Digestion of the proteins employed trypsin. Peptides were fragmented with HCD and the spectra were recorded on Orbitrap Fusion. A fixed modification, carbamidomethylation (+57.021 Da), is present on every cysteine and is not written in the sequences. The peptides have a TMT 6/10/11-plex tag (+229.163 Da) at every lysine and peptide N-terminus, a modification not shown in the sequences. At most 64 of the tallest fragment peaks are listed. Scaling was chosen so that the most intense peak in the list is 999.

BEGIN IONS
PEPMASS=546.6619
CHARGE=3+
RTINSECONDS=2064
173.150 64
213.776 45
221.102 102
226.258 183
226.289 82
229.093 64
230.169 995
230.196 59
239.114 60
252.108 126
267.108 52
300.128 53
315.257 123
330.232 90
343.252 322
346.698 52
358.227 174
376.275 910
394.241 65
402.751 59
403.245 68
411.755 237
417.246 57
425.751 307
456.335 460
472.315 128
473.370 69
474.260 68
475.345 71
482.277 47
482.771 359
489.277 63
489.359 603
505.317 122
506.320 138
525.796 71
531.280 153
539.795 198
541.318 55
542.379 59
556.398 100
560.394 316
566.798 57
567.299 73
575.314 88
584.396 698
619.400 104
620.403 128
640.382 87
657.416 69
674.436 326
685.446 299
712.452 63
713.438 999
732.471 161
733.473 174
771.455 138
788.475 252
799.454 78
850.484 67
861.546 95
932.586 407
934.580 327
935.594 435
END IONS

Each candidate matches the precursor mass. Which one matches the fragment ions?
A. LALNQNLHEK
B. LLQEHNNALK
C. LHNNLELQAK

Option B.

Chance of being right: 0.99
Fragment matches:
713.44	b4
230.17	cleaved tag
376.28	y1
584.40	b3
489.36	y2
456.34	b2
482.77	b6^2
674.44	y4
343.25	b1
560.39	y3
425.75	b5^2
685.45	a4
788.48	y5
539.80	b7^2
531.28	b7-NH3^2
771.46	y5-NH3
252.11	int. HN
315.26	a1
556.40	a3
575.31	b8^2
567.30	b8-NH3^2 isotope
657.42	y4-NH3
474.26	b6-NH3^2
850.48	b5
229.09	int. NN
239.11	int. EH-CO
566.80	b8-NH3^2
300.13	int. NNA
267.11	int. EH